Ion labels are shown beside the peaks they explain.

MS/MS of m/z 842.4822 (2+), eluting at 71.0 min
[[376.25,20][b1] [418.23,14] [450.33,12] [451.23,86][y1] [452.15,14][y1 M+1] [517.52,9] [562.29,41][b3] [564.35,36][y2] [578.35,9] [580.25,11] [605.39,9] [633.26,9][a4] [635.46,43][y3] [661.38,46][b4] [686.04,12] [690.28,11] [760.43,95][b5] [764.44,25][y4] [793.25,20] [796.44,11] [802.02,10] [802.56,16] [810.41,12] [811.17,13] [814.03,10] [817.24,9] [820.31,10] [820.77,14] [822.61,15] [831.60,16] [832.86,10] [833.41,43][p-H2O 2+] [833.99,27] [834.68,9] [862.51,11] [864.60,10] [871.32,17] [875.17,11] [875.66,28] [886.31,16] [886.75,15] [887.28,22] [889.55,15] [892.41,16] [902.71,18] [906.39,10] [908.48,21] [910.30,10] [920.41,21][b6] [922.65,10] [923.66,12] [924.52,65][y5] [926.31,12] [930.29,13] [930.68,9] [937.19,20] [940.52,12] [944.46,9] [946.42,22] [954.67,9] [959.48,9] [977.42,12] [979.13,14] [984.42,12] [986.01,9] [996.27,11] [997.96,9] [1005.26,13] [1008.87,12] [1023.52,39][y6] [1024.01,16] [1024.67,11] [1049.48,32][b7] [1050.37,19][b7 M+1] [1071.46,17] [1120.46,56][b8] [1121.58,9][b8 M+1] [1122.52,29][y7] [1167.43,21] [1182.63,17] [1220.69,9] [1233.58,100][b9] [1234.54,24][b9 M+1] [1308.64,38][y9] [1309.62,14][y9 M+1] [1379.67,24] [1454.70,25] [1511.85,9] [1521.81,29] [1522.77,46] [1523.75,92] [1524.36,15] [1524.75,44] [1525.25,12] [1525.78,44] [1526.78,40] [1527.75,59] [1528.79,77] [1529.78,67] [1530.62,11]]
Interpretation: [+304.2071]-AGEVVC[+57.0215]EALK[+304.2071]
How sure: 0.99
Modified residues: a TMTpro tag on the N-terminus, carbamidomethylation on C6 and a TMTpro tag on K10 | Molecular formula: C61[13C]14H128N14[15N]4O22S | Monoisotopic mass: 1682.9522 Da | Intensity explained: 39% | Bond coverage: 8 of 9 | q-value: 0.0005 | Neutral mass: 1682.950 Da | Order not fixed by the main ion series: G2-E3

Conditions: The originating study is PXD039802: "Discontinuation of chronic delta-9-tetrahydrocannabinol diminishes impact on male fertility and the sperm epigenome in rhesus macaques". Species sampled: Macaca mulatta. Conditions of this sample: run type: fraction series; material: seminal fluid; mixed conditions: pre-THC, moderate THC, heavy THC and post-discontinuation samples plus pooled reference. Proteolysis was carried out with trypsin. MS/MS acquired on Orbitrap Fusion. The fragment scans are low resolution (about ±0.5 m/z).